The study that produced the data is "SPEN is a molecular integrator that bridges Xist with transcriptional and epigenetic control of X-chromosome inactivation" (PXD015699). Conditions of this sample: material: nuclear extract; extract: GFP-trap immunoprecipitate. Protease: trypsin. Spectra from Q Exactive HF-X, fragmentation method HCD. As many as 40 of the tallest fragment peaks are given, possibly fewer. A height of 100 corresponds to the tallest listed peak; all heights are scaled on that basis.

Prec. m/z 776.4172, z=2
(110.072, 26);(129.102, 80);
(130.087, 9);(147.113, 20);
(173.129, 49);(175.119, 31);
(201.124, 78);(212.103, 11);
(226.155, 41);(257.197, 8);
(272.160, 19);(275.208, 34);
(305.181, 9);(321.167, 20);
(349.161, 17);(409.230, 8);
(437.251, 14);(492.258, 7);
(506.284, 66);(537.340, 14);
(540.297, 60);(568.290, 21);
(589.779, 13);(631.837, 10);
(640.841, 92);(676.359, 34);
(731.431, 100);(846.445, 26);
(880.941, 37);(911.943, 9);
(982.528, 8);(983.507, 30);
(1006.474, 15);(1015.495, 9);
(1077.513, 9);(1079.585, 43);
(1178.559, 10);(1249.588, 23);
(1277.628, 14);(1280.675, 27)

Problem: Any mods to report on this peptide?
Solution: Nope.

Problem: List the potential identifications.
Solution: SLAPSIHGHDYVKK
Confidence: 99%

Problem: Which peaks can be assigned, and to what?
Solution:
640.84: y11++
129.10: y1-H2O
201.12: b2
173.13: a2
676.36: y12++
275.21: y2
983.51: y8
1280.68: y11
846.45: y7
110.07: imm(H)
147.11: y1
272.16: b3
1277.63: b12
537.34: y4
589.78: b11++
1178.56: b11
631.84: y11-H2O++
1015.50: b10
130.09: y1-NH3
257.20: y2-H2O
492.26: y8++
Apparently also in the isolation window: MPGGPKPGGGPGMGAPGGHPKPPHR, charge 3, m/z 776.72; its peaks: y1 175.12, y3 409.23, y4 506.28, b6 568.29, y6 731.43, y9 982.53, y10 1079.59, b15 1249.59